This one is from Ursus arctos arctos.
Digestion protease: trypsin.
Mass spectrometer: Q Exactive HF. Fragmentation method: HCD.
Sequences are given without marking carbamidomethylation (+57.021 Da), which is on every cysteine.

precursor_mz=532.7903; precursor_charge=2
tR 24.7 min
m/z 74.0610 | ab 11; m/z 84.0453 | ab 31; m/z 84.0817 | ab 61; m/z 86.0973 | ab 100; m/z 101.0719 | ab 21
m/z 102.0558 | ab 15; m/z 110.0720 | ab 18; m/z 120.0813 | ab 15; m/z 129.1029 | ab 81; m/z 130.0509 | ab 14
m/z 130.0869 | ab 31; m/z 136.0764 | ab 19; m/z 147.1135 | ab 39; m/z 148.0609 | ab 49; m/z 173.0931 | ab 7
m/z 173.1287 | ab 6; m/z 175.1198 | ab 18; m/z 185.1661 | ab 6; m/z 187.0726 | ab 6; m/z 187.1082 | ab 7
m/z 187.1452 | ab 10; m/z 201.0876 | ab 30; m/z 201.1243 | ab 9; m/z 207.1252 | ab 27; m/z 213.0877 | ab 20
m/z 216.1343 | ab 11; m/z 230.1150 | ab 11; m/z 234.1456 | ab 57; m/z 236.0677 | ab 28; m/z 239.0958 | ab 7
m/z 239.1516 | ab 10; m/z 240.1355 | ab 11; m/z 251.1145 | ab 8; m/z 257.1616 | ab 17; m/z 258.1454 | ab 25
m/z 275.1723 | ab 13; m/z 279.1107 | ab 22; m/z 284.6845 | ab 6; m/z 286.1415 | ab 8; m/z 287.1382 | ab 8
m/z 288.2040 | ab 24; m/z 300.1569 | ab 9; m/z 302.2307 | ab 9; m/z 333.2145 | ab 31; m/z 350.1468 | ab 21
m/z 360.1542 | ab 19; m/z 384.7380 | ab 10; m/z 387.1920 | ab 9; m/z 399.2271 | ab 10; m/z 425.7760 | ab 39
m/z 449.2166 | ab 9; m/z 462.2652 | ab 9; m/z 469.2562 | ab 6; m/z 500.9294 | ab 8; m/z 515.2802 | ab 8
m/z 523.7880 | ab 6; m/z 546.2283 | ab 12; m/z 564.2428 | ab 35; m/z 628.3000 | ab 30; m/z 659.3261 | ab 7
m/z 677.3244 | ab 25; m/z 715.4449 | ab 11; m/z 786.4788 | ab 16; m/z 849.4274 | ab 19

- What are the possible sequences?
  [Delta:H(2)C(2)]-DHAVDLIQK
Est. probability: 85%
Runners-up: another sequence or form, 15%

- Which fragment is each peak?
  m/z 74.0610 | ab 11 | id none; m/z 84.0453 | ab 31 | id immonium Q-NH3; m/z 84.0817 | ab 61 | id immonium K-NH3; m/z 86.0973 | ab 100 | id immonium L/I; m/z 101.0719 | ab 21 | id immonium Q
m/z 102.0558 | ab 15 | id none; m/z 110.0720 | ab 18 | id immonium H; m/z 120.0813 | ab 15 | id none; m/z 129.1029 | ab 81 | id y(1)-H2O; m/z 130.0509 | ab 14 | id none
m/z 130.0869 | ab 31 | id y(1)-NH3; m/z 136.0764 | ab 19 | id none; m/z 147.1135 | ab 39 | id y(1); m/z 148.0609 | ab 49 | id none; m/z 173.0931 | ab 7 | id none
m/z 173.1287 | ab 6 | id none; m/z 175.1198 | ab 18 | id none; m/z 185.1661 | ab 6 | id none; m/z 187.0726 | ab 6 | id none; m/z 187.1082 | ab 7 | id none
m/z 187.1452 | ab 10 | id none; m/z 201.0876 | ab 30 | id none; m/z 201.1243 | ab 9 | id none; m/z 207.1252 | ab 27 | id none; m/z 213.0877 | ab 20 | id none
m/z 216.1343 | ab 11 | id none; m/z 230.1150 | ab 11 | id none; m/z 234.1456 | ab 57 | id none; m/z 236.0677 | ab 28 | id none; m/z 239.0958 | ab 7 | id none
m/z 239.1516 | ab 10 | id none; m/z 240.1355 | ab 11 | id none; m/z 251.1145 | ab 8 | id a(2); m/z 257.1616 | ab 17 | id y(2)-H2O; m/z 258.1454 | ab 25 | id y(2)-NH3
m/z 275.1723 | ab 13 | id y(2); m/z 279.1107 | ab 22 | id b(2); m/z 284.6845 | ab 6 | id none; m/z 286.1415 | ab 8 | id internal-AVD; m/z 287.1382 | ab 8 | id none
m/z 288.2040 | ab 24 | id none; m/z 300.1569 | ab 9 | id none; m/z 302.2307 | ab 9 | id none; m/z 333.2145 | ab 31 | id none; m/z 350.1468 | ab 21 | id b(3)
m/z 360.1542 | ab 19 | id none; m/z 384.7380 | ab 10 | id y(7)-H2O^2; m/z 387.1920 | ab 9 | id none; m/z 399.2271 | ab 10 | id internal-AVDL; m/z 425.7760 | ab 39 | id none
m/z 449.2166 | ab 9 | id b(4); m/z 462.2652 | ab 9 | id y(8)^2; m/z 469.2562 | ab 6 | id none; m/z 500.9294 | ab 8 | id none; m/z 515.2802 | ab 8 | id none
m/z 523.7880 | ab 6 | id parent-H2O^2; m/z 546.2283 | ab 12 | id b(5)-H2O; m/z 564.2428 | ab 35 | id b(5); m/z 628.3000 | ab 30 | id none; m/z 659.3261 | ab 7 | id b(6)-H2O
m/z 677.3244 | ab 25 | id b(6); m/z 715.4449 | ab 11 | id y(6); m/z 786.4788 | ab 16 | id y(7); m/z 849.4274 | ab 19 | id none